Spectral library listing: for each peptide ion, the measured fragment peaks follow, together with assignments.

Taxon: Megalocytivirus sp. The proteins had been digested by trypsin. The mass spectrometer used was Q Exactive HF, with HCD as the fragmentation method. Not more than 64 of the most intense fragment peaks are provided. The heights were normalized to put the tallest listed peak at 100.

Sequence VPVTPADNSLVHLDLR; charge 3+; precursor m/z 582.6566
120.081=17
129.066=3
129.102=14
130.066=3
130.087=4
136.076=5
141.102=11 = int. PA-CO
143.117=6
147.113=6
156.077=3
156.113=3
158.092=5 = y1-NH3
159.076=5
159.092=6
167.093=14
169.097=9 = int. PA
169.134=55 = a2
171.113=8 = int. TP-CO
173.129=4 = int. VT-CO
175.119=22 = y1
181.097=7 = int. TP-H2O
197.128=45 = b2
199.108=7 = int. TP
201.123=10 = int. VT
202.083=7 = int. NS
209.091=3
218.149=3
228.135=4
230.076=4 = int. DN
254.149=4
270.145=4 = int. TPA
271.176=5 = y2-NH3
278.186=3 = b3-H2O
280.164=7 = int. PVT-H2O
284.123=5 = int. PAD
288.203=100 = y2
296.198=3 = b3
298.176=16 = int. PVT
299.175=4
327.190=6 = y5++
366.179=4 = int. HLD
397.245=4 = b4
398.168=4 = int. PADN
400.181=4
403.231=15 = y3
516.315=12 = y4
534.298=4
565.201=12
591.318=5 = y10++
626.837=3 = y11++
653.373=22 = y5
663.383=5
675.362=10 = y12++
680.338=3
726.383=3
752.445=14 = y6
865.527=3 = y7
877.419=4
894.425=5
952.556=6 = y8
1062.516=4
1066.604=6 = y9
1181.626=9 = y10
1252.656=5 = y11
Est. probability: 99%